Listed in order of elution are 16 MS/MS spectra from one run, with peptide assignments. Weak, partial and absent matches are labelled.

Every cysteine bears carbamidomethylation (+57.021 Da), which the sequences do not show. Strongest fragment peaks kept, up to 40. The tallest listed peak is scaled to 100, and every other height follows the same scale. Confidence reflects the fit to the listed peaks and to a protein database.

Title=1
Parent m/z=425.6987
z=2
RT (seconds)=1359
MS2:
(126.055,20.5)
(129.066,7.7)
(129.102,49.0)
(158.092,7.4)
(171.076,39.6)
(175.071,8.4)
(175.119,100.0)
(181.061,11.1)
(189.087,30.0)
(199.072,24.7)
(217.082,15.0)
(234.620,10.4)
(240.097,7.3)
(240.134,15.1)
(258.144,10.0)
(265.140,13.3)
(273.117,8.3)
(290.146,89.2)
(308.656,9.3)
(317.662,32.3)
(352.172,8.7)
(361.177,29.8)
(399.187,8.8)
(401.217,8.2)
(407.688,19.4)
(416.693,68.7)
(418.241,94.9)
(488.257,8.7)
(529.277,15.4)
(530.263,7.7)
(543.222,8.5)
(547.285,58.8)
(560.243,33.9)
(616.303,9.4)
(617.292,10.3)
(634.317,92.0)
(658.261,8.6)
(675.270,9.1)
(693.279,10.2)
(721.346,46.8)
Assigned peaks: 175.119 -> y1 +R; 290.146 -> y2 +D; 418.241 -> y3 +K; 547.285 -> y4 +E; 634.317 -> y5 +S; 317.662 -> y5++; 721.346 -> y6 +S; 361.177 -> y6++; 217.082 -> b2 +ES; 158.092 -> y1-NH3; 273.117 -> y2-NH3; 401.217 -> y3-NH3; 529.277 -> y4-H2O; 265.140 -> y4-H2O++; 616.303 -> y5-H2O; 617.292 -> y5-NH3; 308.656 -> y5-H2O++; 352.172 -> y6-H2O++; 199.072 -> b2-H2O; 658.261 -> b6-H2O; 189.087 -> a2; 416.693 -> precursor-H2O++; 175.071 -> internal-SS; 240.134 -> internal-EK-H2O; 258.144 -> internal-EK
Peptide call: ESSEKDR - 99%

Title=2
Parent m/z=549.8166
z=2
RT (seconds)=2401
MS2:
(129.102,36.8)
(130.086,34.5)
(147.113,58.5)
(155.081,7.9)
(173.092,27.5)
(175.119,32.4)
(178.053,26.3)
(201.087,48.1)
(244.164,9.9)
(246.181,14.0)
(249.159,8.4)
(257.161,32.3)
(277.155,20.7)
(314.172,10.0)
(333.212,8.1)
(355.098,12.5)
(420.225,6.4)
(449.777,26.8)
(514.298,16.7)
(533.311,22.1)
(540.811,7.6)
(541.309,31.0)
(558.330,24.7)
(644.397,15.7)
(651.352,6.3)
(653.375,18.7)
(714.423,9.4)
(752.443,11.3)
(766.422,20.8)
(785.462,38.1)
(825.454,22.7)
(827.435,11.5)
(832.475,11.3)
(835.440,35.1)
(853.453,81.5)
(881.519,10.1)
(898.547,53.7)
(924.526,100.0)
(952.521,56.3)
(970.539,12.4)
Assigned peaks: 175.119 -> y1 +R; 785.462 -> y8; 898.547 -> y9 +L; 449.777 -> y9++; 514.298 -> y10++ +E; 201.087 -> b2 +AE; 314.172 -> b3 +L; 881.519 -> y9-NH3; 173.092 -> a2; 540.811 -> precursor-H2O++; 541.309 -> precursor-NH3++
Peptide call: AELQGLAAVAR - 90%

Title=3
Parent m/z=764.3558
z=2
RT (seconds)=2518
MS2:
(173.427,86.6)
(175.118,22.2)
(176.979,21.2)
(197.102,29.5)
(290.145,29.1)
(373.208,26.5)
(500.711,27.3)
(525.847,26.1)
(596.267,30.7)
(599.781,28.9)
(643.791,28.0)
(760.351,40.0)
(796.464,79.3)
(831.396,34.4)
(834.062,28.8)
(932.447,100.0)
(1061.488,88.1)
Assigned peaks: 175.118 -> y1 +R; 290.145 -> y2 +D; 760.351 -> y6; 831.396 -> y7 +A; 932.447 -> y8 +T; 1061.488 -> y9 +E; 599.781 -> y10++ +H; 596.267 -> b5
Peptide call: IESHETANLQDDR - 99%

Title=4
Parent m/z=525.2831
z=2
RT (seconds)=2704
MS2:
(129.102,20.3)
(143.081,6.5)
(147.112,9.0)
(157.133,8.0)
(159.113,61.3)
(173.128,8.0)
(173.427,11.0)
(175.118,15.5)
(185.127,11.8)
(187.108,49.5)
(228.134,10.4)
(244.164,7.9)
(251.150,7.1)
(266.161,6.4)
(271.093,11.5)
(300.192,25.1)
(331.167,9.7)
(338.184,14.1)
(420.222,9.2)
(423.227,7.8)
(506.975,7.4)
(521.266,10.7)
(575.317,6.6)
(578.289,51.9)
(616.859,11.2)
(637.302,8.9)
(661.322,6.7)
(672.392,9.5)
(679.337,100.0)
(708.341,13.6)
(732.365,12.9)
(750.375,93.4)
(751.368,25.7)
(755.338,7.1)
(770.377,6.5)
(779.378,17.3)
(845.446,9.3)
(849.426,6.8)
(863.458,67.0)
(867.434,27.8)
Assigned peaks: 175.118 -> y1 +R; 420.222 -> y4 +SSA; 521.266 -> y5 +T; 578.289 -> y6 +G; 679.337 -> y7 +T; 750.375 -> y8 +A; 863.458 -> y9 +L; 187.108 -> b2 +SV; 300.192 -> b3 +L; 661.322 -> y7-H2O; 331.167 -> y7-H2O++; 732.365 -> y8-H2O; 845.446 -> y9-H2O; 423.227 -> y9-H2O++; 159.113 -> a2; 157.133 -> internal-LA-CO; 185.127 -> internal-LA
Peptide call: SVLATGTSSAR - 99%

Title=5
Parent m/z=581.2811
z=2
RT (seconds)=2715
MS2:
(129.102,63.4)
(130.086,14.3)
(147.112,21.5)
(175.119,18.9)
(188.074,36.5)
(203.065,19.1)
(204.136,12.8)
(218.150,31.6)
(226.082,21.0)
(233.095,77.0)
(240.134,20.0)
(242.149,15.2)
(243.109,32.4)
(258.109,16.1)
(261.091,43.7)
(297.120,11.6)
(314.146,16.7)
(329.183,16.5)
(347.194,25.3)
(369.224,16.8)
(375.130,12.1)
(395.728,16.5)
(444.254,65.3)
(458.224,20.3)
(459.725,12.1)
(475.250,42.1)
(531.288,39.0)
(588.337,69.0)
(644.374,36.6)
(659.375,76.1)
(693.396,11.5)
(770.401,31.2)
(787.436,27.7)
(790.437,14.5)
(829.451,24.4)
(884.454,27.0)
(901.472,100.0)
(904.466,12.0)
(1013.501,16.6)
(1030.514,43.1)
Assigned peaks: 147.112 -> y1 +K; 218.150 -> y2 +A; 347.194 -> y3 +E; 475.250 -> y4 +Q; 588.337 -> y5 +L; 659.375 -> y6 +A; 787.436 -> y7 +Q; 901.472 -> y8 +N; 1030.514 -> y9 +E; 261.091 -> b2 +ME; 375.130 -> b3 +N; 129.102 -> y1-H2O; 130.086 -> y1-NH3; 329.183 -> y3-H2O; 458.224 -> y4-NH3; 770.401 -> y7-NH3; 884.454 -> y8-NH3; 1013.501 -> y9-NH3; 233.095 -> a2; 242.149 -> internal-LQ; 243.109 -> internal-NQ; 258.109 -> internal-QE; 314.146 -> internal-NQA
Peptide call: MENQALQEAK - 99%

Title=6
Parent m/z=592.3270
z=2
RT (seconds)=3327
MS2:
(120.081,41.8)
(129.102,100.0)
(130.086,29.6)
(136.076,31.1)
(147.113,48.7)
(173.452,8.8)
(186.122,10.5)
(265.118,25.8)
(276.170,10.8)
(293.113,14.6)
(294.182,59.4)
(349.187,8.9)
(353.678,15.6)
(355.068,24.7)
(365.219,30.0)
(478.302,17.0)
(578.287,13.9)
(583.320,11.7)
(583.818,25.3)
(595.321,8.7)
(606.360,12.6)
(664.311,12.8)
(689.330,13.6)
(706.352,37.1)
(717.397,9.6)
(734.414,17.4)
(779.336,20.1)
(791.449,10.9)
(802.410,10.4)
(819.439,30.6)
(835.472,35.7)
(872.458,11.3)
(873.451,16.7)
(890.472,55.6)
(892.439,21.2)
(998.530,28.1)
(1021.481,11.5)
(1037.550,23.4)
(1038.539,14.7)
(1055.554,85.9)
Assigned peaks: 147.113 -> y1 +K; 294.182 -> y2 +F; 1055.554 -> y8; 890.472 -> b7; 1037.550 -> b8 +F; 129.102 -> y1-H2O; 130.086 -> y1-NH3; 276.170 -> y2-H2O; 872.458 -> b7-H2O; 873.451 -> b7-NH3; 583.320 -> precursor-H2O++; 583.818 -> precursor-NH3++; 120.081 -> immonium F; 136.076 -> immonium Y
Peptide call: KQDLYNKFK - 90%

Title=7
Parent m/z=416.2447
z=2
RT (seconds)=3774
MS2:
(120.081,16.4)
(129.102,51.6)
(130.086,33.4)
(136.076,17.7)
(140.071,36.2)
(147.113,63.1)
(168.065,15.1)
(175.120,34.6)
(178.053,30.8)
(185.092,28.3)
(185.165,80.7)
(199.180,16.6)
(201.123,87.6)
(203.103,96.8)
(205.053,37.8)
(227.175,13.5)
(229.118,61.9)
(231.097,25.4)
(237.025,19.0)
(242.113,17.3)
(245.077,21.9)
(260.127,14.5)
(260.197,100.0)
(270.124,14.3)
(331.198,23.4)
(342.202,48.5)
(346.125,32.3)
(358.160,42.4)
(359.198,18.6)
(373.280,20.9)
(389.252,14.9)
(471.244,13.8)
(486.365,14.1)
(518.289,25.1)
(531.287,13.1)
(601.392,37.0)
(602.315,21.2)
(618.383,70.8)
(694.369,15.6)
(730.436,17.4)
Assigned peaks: 147.113 -> y1 +K; 260.197 -> y2 +I; 373.280 -> y3 +I; 486.365 -> y4 +I; 601.392 -> y5 +D; 730.436 -> y6 +E; 231.097 -> b2 +TE; 346.125 -> b3 +D; 129.102 -> y1-H2O; 130.086 -> y1-NH3; 203.103 -> a2; 342.202 -> internal-DII; 358.160 -> internal-EDI; 471.244 -> internal-EDII
Peptide call: TEDIIIK - 95%

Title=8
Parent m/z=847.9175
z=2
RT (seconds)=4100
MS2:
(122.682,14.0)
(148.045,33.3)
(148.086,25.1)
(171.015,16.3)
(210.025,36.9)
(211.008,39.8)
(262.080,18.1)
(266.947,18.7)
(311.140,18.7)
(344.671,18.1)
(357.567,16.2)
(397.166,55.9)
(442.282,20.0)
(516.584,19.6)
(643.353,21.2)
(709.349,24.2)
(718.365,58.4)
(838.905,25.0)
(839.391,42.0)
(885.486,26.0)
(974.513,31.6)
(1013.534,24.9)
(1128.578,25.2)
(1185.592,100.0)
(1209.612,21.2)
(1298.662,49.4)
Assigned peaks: 643.353 -> y6; 885.486 -> y8 +LE; 1013.534 -> y9 +Q; 1128.578 -> y10 +D; 1185.592 -> y11 +G; 1298.662 -> y12 +L; 718.365 -> y13++ +H; 397.166 -> b3 +VCH; 709.349 -> y13-H2O++; 838.905 -> precursor-H2O++; 839.391 -> precursor-NH3++
Peptide call: VCHLGDQLEGVNTPR - 99%

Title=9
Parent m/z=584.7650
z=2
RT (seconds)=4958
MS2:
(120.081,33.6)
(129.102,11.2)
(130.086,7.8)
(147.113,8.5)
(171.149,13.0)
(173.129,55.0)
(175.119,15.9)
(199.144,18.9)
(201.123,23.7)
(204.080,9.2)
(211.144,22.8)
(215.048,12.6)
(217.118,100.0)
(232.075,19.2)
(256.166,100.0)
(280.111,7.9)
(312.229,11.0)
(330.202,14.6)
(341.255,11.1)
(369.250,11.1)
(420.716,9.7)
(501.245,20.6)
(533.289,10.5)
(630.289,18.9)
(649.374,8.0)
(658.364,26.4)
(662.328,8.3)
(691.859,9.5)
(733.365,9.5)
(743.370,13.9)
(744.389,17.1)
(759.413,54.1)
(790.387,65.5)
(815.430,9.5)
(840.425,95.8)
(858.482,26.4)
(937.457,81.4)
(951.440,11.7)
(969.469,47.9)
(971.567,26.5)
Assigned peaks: 175.119 -> y1 +R; 533.289 -> y4 +NLM; 662.328 -> y5 +E; 733.365 -> y6 +A; 790.387 -> y7 +G; 937.457 -> y8 +F; 232.075 -> b2 +AC; 204.080 -> a2; 120.081 -> immonium F
Peptide call: ACFGAENLMR - 99%
Looks chimeric with: TVEPLEYYR [z=2] - 201.123 -> b2; 501.245 -> y3; 630.289 -> y4; 743.370 -> y5; 840.425 -> y6; 969.469 -> y7

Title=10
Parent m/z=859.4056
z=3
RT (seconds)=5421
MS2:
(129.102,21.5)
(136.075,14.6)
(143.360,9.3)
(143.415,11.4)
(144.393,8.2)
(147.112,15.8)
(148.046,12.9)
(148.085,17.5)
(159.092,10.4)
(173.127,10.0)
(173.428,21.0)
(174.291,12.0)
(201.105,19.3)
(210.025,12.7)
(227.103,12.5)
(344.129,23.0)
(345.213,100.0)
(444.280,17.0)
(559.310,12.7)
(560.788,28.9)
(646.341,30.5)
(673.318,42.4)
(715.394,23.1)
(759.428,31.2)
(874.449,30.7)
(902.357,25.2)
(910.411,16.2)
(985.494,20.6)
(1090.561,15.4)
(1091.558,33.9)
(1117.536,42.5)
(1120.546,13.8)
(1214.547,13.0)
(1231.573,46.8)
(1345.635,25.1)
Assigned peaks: 147.112 -> y1 +K; 345.213 -> y3 +PT; 444.280 -> y4 +V; 559.310 -> y5 +D; 646.341 -> y6 +S; 759.428 -> y7 +L; 874.449 -> y8 +D; 1117.536 -> y10 +DQ; 1345.635 -> y12 +PM; 673.318 -> y12++; 715.394 -> b7; 1231.573 -> b12; 129.102 -> y1-H2O; 985.494 -> y9-NH3; 1214.547 -> b12-NH3; 227.103 -> internal-EP; 344.129 -> internal-PMD
Peptide call: SKLESGLTNGDEPMDQDLSDVPTK - 90%

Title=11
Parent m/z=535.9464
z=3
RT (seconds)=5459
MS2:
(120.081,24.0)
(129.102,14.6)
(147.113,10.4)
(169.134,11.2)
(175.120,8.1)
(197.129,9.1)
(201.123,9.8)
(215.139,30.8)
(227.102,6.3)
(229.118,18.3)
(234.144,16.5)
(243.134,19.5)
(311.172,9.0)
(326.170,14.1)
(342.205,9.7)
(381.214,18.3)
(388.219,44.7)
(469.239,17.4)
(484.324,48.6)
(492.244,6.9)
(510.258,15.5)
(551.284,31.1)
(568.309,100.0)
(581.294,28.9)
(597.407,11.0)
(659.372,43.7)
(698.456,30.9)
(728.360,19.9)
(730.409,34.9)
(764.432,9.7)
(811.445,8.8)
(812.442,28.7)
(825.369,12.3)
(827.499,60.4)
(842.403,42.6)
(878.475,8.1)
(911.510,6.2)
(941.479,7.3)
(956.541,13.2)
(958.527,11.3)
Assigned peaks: 147.113 -> y1 +K; 234.144 -> y2 +S; 381.214 -> y3 +F; 510.258 -> y4 +E; 581.294 -> y5 +A; 728.360 -> y6 +F; 842.403 -> y7 +N; 941.479 -> y8 +V; 469.239 -> b4; 568.309 -> b5 +V; 764.432 -> b7 +PV; 878.475 -> b8 +N; 129.102 -> y1-H2O; 492.244 -> y4-H2O; 551.284 -> b5-NH3; 169.134 -> internal-VP-CO; 197.129 -> internal-VP; 201.123 -> internal-EV-CO; 227.102 -> internal-PE; 229.118 -> internal-EV; 311.172 -> internal-PVN; 326.170 -> internal-PEV; 120.081 -> immonium F
Peptide call: KNPEVPVNFAEFSK - 99%
Looks chimeric with: LEETLPVIR [z=2] - 175.120 -> y1; 243.134 -> b2; 484.324 -> y4; 597.407 -> y5; 698.456 -> y6; 827.499 -> y7; 956.541 -> y8

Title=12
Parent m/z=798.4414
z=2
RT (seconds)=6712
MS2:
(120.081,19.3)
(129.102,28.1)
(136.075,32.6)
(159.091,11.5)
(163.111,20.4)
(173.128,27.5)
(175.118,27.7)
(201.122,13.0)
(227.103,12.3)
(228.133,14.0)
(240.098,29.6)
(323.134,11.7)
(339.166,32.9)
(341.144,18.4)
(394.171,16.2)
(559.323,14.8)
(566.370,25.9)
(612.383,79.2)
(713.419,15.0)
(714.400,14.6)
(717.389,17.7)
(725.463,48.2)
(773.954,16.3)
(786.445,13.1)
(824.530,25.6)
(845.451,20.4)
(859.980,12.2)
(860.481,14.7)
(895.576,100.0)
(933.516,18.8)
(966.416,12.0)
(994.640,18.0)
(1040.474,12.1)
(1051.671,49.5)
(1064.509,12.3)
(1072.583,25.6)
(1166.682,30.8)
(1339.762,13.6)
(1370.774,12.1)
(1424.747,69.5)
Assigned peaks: 175.118 -> y1 +R; 612.383 -> y5; 725.463 -> y6 +I; 824.530 -> y7 +V; 895.576 -> y8 +A; 994.640 -> y9 +V; 1051.671 -> y10 +G; 1166.682 -> y11 +D; 240.098 -> b2-H2O; 341.144 -> b3-H2O; 1064.509 -> b11-NH3; 228.133 -> internal-GVA
Peptide call: EQTADGVAVIPVLQR - 99%

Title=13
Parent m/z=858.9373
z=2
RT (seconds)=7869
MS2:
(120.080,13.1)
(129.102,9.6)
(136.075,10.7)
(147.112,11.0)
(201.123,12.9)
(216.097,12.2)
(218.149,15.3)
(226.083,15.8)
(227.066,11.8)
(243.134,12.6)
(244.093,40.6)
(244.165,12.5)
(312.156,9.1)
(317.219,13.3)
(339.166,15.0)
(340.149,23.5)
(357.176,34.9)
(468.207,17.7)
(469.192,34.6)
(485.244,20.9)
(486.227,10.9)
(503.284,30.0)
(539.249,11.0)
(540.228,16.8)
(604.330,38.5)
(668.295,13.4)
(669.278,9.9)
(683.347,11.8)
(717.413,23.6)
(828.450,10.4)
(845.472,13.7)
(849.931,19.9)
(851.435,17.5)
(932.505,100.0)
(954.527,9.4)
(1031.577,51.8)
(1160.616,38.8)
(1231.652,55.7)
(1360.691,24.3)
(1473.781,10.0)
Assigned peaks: 147.112 -> y1 +K; 218.149 -> y2 +A; 317.219 -> y3 +V; 503.284 -> y5 +GE; 604.330 -> y6 +T; 717.413 -> y7 +L; 845.472 -> y8 +Q; 932.505 -> y9 +S; 1031.577 -> y10 +V; 1160.616 -> y11 +E; 1231.652 -> y12 +A; 1360.691 -> y13 +E; 1473.781 -> y14 +L; 244.093 -> b2 +QD; 357.176 -> b3 +L; 129.102 -> y1-H2O; 201.123 -> y2-NH3; 828.450 -> y8-NH3; 226.083 -> b2-H2O; 227.066 -> b2-NH3; 339.166 -> b3-H2O; 340.149 -> b3-NH3; 468.207 -> b4-H2O; 469.192 -> b4-NH3; 539.249 -> b5-H2O; 540.228 -> b5-NH3; 668.295 -> b6-H2O; 669.278 -> b6-NH3; 216.097 -> a2; 849.931 -> precursor-H2O++; 243.134 -> internal-LE
Peptide call: QDLEAEVSQLTGEVAK - 99%

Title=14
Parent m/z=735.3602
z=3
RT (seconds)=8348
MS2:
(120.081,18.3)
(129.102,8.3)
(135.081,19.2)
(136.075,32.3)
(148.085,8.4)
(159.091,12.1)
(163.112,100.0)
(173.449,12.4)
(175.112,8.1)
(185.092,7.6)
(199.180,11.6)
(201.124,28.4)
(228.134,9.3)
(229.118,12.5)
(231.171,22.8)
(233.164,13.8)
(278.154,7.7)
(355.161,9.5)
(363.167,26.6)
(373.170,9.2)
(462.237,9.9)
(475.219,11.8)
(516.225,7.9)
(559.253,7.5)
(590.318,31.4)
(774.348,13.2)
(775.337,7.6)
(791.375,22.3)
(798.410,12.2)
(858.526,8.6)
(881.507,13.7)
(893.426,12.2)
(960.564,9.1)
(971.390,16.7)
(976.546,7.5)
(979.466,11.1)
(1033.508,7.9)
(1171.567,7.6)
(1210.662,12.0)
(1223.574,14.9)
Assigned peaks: 231.171 -> y2 +LV; 363.167 -> b3 +YAQ; 462.237 -> b4 +V; 791.375 -> b7 +TNN; 774.348 -> b7-NH3; 136.075 -> immonium Y
Peptide call: YAQVTNNPENDGCINAVLLV - 60%

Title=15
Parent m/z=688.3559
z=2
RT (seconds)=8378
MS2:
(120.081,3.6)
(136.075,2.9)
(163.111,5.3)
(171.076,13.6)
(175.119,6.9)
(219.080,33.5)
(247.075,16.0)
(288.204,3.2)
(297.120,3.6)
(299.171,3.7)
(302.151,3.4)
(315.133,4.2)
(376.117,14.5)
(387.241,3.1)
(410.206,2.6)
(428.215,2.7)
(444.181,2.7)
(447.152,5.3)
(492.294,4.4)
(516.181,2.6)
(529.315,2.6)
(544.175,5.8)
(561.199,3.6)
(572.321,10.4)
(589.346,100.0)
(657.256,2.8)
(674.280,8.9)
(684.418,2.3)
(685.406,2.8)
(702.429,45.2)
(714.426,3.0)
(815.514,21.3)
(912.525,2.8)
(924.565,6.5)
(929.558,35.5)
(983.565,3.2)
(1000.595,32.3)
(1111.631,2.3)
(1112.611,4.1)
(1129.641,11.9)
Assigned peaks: 175.119 -> y1 +R; 288.204 -> y2 +L; 492.294 -> y4 +GF; 589.346 -> y5 +P; 702.429 -> y6 +L; 815.514 -> y7 +L; 929.558 -> y8 +N; 1000.595 -> y9 +A; 1129.641 -> y10 +E; 247.075 -> b2 +DM; 376.117 -> b3 +E; 447.152 -> b4 +A; 561.199 -> b5 +N; 674.280 -> b6 +L; 572.321 -> y5-NH3; 685.406 -> y6-NH3; 912.525 -> y8-NH3; 983.565 -> y9-NH3; 1111.631 -> y10-H2O; 1112.611 -> y10-NH3; 544.175 -> b5-NH3; 657.256 -> b6-NH3; 219.080 -> a2; 297.120 -> internal-EAN-H2O; 299.171 -> internal-ANL; 302.151 -> internal-PGF; 315.133 -> internal-EAN; 428.215 -> internal-EANL; 120.081 -> immonium F
Peptide call: DMEANLLPGFLR - 99%

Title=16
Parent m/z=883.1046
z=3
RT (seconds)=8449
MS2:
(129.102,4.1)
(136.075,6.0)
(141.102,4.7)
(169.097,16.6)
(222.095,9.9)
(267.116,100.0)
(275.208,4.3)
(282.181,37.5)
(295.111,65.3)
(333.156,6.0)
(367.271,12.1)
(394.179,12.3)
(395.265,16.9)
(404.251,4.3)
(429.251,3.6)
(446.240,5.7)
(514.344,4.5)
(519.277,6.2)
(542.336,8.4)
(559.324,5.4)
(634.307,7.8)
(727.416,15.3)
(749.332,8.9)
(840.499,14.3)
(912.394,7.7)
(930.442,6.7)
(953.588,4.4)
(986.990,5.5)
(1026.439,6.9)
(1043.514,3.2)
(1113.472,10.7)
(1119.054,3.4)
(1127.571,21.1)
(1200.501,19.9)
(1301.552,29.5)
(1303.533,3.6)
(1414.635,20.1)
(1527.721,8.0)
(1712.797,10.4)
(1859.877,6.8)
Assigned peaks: 275.208 -> y2 +KK; 404.251 -> y3 +E; 519.277 -> y4 +D; 634.307 -> y5 +D; 749.332 -> y6 +D; 912.394 -> y7 +Y; 1026.439 -> y8 +N; 1113.472 -> y9 +S; 1200.501 -> y10 +S; 1301.552 -> y11 +T; 1414.635 -> y12 +L; 1527.721 -> y13 +L; 1712.797 -> y15 +GQ; 1859.877 -> y16 +F; 930.442 -> y16++; 986.990 -> y17++ +I; 1043.514 -> y18++ +L; 1127.571 -> y20++ +PA; 295.111 -> b2 +MY; 394.179 -> b3 +V; 129.102 -> y1-H2O; 1119.054 -> y20-NH3++; 267.116 -> a2; 141.102 -> internal-PA-CO; 169.097 -> internal-PA; 282.181 -> internal-PAL; 333.156 -> internal-FGQ; 395.265 -> internal-PALI; 446.240 -> internal-IFGQ; 542.336 -> internal-PALIF; 136.075 -> immonium Y
Peptide call: MYVPALIFGQLLTSSNYDDDEKK - 99%

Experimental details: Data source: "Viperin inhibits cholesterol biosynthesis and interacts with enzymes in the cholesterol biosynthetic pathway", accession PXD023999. The sample originates from Homo sapiens. Sample details: strain: HEK293T; material: cells; genotype: 3x-FLAG empty vector; treatment: anti-FLAG pull-down; extract: anti-FLAG immunoprecipitation. The proteins were cleaved with trypsin. The peptide ions were fragmented by HCD; the mass spectrometer was Orbitrap Fusion.